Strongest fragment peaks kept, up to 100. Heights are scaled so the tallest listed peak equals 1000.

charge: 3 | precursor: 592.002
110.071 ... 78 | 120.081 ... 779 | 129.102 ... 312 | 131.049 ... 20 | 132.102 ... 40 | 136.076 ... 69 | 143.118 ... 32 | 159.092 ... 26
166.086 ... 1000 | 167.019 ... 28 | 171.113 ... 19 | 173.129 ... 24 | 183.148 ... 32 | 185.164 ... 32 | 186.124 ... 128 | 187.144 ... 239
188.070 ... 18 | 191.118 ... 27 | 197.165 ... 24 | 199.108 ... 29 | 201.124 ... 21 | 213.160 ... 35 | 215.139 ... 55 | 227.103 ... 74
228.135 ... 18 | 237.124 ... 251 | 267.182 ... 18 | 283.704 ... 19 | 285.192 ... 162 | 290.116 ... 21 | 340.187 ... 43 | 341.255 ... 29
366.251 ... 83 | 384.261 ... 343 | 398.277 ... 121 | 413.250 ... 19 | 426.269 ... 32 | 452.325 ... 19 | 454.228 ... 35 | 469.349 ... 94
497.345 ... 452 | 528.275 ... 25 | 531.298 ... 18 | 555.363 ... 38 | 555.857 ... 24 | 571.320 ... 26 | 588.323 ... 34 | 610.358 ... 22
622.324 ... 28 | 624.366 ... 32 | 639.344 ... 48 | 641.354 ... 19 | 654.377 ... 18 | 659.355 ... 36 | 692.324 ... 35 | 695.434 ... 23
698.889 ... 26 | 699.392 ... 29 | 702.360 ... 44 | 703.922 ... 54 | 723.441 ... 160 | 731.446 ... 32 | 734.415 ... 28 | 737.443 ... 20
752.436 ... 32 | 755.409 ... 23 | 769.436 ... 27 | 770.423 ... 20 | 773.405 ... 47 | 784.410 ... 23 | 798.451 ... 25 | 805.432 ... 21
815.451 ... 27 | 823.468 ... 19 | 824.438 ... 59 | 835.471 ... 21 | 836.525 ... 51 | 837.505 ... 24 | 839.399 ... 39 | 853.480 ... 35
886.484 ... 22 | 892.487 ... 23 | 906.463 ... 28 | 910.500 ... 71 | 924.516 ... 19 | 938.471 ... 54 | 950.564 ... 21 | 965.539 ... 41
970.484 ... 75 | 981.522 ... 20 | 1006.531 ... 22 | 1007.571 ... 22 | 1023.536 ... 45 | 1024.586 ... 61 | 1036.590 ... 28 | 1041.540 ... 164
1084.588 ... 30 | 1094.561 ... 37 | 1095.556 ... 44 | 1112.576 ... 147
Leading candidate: VGKVIPELNGKLTGMAF (50%); VGKVLPELNGKLTGMAF (50%)
These differ only by I and L, which have the same mass.
Measured neutral mass: 1772.984 Da
Marked peaks for the leading candidate:
120.081  imm F
129.102  a2
166.086  y1
185.164  VI-28 internal
186.124  GK internal
187.144  LT-28 internal
199.108  PE-28 internal
213.160  VI internal
215.139  LT internal
227.103  PE internal
228.135  LN internal
237.124  y2
267.182  b3-18
285.192  b3
290.116  TGM internal
340.187  IPE internal
341.255  KVI internal
366.251  b4-18
384.261  b4
398.277  GKVI internal
413.250  LNGK internal
454.228  PELN internal
469.349  a5
497.345  b5
639.344  PELNGK internal
703.922  b14^2+
723.441  b7
769.436  b15^2+
824.438  y8
836.525  b8
938.471  y9
950.564  b9

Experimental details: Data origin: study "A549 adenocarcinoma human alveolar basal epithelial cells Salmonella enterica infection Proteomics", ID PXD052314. The study's record names Escherichia coli and Homo sapiens. Conditions of this sample: strain: A549; material: cells. Undigested sample; no protease applied. The fragmentation method was HCD, and the measurements were made on Orbitrap Exploris 480.